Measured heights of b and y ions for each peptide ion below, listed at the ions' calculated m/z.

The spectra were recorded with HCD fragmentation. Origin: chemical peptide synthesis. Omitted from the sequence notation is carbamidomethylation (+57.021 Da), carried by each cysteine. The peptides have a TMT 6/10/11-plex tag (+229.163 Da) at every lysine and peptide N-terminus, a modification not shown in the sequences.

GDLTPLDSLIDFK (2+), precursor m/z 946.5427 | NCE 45
287.1917,7 = b1
376.2757,14 = y1
402.2186,100 = b2
515.3027,25 = b3
523.3442,26 = y2
616.3503,20 = b4
638.3711,7 = y3
713.4031,1 = b5
751.4551,2 = y4
826.4872,1 = b6
941.5141,7 = b7
951.5712,2 = y6
1028.5461,2 = b8

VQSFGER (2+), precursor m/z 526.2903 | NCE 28
175.1190,100 = y1
304.1616,3 = y2
329.2386,38 = b1
361.1830,4 = y3
457.2972,19 = b2
508.2514,7 = y4
544.3292,23 = b3
595.2834,12 = y5
691.3976,25 = b4
723.3420,35 = y6
748.4191,22 = b5
877.4617,69 = b6

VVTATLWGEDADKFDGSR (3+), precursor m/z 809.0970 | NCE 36
175.1190,21 = y1
319.1725,100 = y3
329.2386,39 = b1
428.3070,12 = b2
469.7665,76 = y6++
529.3547,21 = b3
562.7985,57 = y8++
600.3918,22 = b4
620.3120,9 = y9++
701.4395,41 = b5
713.3440,9 = y11++
806.3837,9 = y12++
814.5236,34 = b6
923.0115,8 = b13++
938.5257,9 = y6
948.9681,6 = y15++
999.4919,30 = y16++
1049.0261,24 = y17++
1054.0592,37 = b15++
1124.5897,7 = y8
1301.6938,10 = b10
1425.6808,8 = y11
1487.7579,7 = b12